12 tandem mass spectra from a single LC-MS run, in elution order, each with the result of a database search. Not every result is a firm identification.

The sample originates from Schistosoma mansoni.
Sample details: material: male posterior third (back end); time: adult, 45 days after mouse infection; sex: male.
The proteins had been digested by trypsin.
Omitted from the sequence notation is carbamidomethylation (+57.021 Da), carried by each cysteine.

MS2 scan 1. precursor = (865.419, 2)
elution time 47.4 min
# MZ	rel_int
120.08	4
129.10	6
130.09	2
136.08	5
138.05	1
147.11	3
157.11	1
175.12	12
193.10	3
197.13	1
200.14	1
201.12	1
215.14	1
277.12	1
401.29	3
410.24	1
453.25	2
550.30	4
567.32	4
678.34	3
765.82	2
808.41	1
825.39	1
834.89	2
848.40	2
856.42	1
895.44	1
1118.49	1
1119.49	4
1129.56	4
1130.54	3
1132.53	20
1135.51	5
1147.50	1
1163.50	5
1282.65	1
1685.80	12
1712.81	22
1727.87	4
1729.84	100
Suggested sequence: RGASYYNSYTPPPTR
Estimated probability: 60%
Close rivals: something unlisted - 40%
Neutral mass: 1728.823 Da
Explained peaks: precursor = 1729.84 | y1 = 175.12 | immonium Y = 136.08 | a10 = 1135.51 | b10 = 1163.50 | y5 = 567.32 | y5-NH3 = 550.30 | y4-NH3 = 453.25 | y1-H2O = 157.11 | precursor-H2O++ = 856.42

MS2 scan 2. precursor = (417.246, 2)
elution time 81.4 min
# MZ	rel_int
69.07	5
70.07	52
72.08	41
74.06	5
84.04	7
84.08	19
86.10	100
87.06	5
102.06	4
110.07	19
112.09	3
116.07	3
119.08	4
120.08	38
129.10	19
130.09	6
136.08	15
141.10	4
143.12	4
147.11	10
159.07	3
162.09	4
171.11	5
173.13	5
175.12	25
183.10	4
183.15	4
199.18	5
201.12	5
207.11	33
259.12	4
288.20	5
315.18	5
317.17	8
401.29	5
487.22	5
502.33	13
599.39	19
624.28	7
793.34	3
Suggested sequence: SFPTLLR
Estimated probability: 85%
Close rivals: something unlisted - 15%
Elemental formula: C39H64N10O10; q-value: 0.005; Neutral mass: 832.477 Da
Explained peaks: immonium L/I = 86.10 | immonium P = 70.07 | immonium F = 120.08 | a2 = 207.11 | y1 = 175.12 | y5 = 599.39 | y4 = 502.33 | immonium T = 74.06 | y3 = 401.29 | y2 = 288.20 | immonium R-NH3 = 112.09

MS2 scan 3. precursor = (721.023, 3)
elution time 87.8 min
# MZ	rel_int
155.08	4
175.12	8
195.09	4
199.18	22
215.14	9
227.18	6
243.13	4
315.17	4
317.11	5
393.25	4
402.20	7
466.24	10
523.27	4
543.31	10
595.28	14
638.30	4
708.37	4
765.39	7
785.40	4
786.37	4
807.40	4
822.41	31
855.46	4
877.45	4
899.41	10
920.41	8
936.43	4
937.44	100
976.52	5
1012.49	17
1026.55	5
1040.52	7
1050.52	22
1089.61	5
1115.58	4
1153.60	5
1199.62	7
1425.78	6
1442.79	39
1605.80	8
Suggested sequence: unassigned
Neutral mass: 2160.047 Da

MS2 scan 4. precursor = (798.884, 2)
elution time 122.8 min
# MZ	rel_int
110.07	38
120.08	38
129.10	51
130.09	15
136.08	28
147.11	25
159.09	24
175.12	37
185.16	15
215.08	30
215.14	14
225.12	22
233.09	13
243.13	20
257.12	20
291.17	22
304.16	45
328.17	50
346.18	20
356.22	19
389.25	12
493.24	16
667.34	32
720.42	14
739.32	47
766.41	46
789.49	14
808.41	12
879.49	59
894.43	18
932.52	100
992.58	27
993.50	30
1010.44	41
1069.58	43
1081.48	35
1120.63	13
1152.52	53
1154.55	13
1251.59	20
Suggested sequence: no reliable match
Neutral mass: 1595.753 Da

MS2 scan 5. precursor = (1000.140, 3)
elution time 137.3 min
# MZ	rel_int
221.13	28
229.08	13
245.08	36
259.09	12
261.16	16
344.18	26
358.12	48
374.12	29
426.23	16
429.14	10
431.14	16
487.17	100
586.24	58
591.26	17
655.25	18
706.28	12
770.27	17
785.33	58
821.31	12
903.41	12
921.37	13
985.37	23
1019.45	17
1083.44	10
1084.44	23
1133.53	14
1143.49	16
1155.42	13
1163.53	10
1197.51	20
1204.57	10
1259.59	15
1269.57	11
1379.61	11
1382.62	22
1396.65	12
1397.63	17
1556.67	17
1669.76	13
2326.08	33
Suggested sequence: no reliable match
Neutral mass: 2997.398 Da

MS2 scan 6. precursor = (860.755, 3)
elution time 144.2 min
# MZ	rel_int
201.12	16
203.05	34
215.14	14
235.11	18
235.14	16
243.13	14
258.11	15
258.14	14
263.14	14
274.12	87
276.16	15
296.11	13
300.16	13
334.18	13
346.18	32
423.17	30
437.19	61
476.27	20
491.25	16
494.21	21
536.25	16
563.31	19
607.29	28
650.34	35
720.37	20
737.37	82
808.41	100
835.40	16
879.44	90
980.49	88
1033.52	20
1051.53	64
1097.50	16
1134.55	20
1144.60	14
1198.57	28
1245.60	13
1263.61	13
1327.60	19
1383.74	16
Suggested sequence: no reliable match
Neutral mass: 2579.243 Da

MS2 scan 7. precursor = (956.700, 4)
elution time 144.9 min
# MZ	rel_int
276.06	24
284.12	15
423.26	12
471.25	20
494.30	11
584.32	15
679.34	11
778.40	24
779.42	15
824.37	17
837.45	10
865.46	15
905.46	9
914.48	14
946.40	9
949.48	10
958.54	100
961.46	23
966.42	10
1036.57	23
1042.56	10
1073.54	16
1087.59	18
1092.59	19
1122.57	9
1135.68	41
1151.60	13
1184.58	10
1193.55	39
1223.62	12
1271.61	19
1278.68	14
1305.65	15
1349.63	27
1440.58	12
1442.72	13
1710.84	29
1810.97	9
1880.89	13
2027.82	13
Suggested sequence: NADM[Oxidation]HEDM[Oxidation]QETAVHTAAAALDKYEIEKDVAAYIK
Estimated probability: 60%
Close rivals: something unlisted - 40%
Neutral mass: 3822.771 Da
Explained peaks: y9 = 1036.57 | y7 = 779.42 | y11 = 1278.68 | y21-H2O++ = 1151.60 | b13-CH4SO = 1440.58 | y3 = 423.26 | y4 = 494.30

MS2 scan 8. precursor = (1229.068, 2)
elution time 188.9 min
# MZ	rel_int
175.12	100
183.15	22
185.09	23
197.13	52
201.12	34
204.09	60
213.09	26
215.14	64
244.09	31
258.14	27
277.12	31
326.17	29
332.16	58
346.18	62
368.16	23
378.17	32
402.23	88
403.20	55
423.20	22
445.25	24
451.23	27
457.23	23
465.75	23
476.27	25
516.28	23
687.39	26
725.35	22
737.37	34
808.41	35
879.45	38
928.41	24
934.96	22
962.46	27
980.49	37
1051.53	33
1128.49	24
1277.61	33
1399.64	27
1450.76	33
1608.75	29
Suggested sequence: not identified
Neutral mass: 2456.121 Da

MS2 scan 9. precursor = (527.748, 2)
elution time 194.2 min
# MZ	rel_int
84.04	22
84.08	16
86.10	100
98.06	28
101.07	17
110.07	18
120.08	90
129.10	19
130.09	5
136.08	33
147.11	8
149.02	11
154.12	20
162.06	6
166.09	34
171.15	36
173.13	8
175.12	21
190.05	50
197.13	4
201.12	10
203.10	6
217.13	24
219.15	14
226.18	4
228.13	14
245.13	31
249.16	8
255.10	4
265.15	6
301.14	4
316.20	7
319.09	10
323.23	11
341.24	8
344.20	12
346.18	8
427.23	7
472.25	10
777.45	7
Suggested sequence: unidentified
Neutral mass: 1053.481 Da

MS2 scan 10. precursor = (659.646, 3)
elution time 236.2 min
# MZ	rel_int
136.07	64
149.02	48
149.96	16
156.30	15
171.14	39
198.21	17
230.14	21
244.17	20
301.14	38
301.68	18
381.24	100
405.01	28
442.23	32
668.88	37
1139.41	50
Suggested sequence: no peptide assigned
Neutral mass: 1975.916 Da

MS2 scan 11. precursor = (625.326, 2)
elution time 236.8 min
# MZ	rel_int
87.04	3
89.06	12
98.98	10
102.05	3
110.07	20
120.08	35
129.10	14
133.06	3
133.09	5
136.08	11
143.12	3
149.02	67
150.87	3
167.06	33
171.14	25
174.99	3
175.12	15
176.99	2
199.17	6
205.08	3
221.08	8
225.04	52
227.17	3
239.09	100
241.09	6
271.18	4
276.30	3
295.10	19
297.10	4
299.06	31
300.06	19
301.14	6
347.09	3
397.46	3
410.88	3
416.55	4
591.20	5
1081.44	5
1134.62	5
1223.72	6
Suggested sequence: no reliable match
Neutral mass: 1248.637 Da

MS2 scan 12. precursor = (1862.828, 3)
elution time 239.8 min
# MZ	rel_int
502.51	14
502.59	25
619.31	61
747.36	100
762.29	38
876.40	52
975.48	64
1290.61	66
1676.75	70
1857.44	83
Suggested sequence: unknown
Neutral mass: 5585.462 Da